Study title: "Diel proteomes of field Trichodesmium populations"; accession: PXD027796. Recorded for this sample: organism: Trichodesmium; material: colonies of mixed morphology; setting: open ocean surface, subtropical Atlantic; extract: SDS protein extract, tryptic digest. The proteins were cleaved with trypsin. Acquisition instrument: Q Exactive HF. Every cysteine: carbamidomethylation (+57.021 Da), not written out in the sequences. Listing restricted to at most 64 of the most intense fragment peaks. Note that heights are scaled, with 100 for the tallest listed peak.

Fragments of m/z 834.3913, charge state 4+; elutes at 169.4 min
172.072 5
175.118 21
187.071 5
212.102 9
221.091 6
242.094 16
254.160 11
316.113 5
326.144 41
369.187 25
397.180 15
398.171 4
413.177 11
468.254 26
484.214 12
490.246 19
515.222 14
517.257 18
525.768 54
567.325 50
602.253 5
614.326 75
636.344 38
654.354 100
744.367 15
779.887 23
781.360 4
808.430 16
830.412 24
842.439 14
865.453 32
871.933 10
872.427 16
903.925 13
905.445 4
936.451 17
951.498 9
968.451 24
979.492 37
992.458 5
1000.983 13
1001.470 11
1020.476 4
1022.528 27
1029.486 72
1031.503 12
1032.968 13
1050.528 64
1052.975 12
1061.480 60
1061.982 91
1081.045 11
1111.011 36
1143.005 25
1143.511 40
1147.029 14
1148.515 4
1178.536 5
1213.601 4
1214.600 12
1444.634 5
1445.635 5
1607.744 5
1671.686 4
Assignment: RPDVVSPGGNAYGEEM[Oxidation]TATCLRDLDYYLR 99%
PTMs: oxidation on M16
Chemical formula: C142H220N40O49S2
Calculated mass: 3333.5394 Da
Intensity explained: 87%
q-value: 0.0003
Observed mass: 3333.536 Da
Order not fixed by the main ion series: R1-P2, P7-G8, T19-D23, L24-D25, Y26-L28
Annotated peaks:
172.072 5 internal-GN
175.118 21 y1
187.071 5 internal-GE
212.102 9 internal-PGG
221.091 6 internal-YG
242.094 16 ?
254.160 11 b2
316.113 5 internal-GEE
326.144 41 internal-PGGN
369.187 25 b3
397.180 15 internal-PGGNA
398.171 4 ?
413.177 11 ?
468.254 26 b4
484.214 12 ?
490.246 19 b10^2
515.222 14 ?
517.257 18 b11-NH3^2
525.768 54 b11^2
567.325 50 b5
602.253 5 ?
614.326 75 y4
636.344 38 b6-H2O
654.354 100 b6
744.367 15 y11^2
779.887 23 y12^2
781.360 4 ?
808.430 16 b8
830.412 24 y13^2
842.439 14 y6
865.453 32 b9
871.933 10 y14-CH4SO^2
872.427 16 y14-CH4SO^2 iso1
903.925 13 y14^2
905.445 4 ?
936.451 17 y15-CH4SO^2
951.498 9 a10
968.451 24 y15^2
979.492 37 b10
992.458 5 ?
1000.983 13 ?
1001.470 11 ?
1020.476 4 ?
1022.528 27 a11
1029.486 72 y17-CH4SO^2
1031.503 12 ?
1032.968 13 y16^2
1050.528 64 b11
1052.975 12 y17-NH3^2
1061.480 60 y17^2
1061.982 91 y17^2 iso1
1081.045 11 ?
1111.011 36 y18-CH4SO^2
1143.005 25 y18^2
1143.511 40 y18^2 iso1
1147.029 14 ?
1148.515 4 ?
1178.536 5 y19^2
1213.601 4 b12
1214.600 12 ?
1444.634 5 ?
1445.635 5 ?
1607.744 5 ?
1671.686 4 ?